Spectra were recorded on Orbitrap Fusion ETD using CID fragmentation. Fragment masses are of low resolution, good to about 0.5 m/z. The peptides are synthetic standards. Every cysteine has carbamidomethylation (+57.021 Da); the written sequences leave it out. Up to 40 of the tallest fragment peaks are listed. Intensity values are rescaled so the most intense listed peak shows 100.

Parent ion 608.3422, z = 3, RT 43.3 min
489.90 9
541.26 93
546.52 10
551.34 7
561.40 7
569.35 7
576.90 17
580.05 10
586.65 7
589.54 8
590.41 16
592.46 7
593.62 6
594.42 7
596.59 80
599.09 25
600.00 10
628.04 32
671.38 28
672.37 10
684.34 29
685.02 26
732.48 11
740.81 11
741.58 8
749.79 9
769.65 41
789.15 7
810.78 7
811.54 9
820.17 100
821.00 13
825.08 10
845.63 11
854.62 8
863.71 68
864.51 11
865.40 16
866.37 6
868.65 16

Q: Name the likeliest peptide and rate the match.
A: PSTGLIYLIGHPEGQIK (0.99)

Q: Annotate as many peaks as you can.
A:
ion	m/z
y9^2	489.90
y10^2	546.52
b6-18	551.34
b6	569.35
b11^2	576.90
y11^2	628.04
y6	671.38
y6 13C	672.37
y12^2	684.34
b7	732.48
y14^2	769.65
y15^2	820.17
b8	845.63
y16^2	863.71
y8	865.40
y8 13C	866.37

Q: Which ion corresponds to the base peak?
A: Identity of m/z 820.17: y15^2 - the last 15 residues (TGLIYLIGHPEGQIK), charge 2+.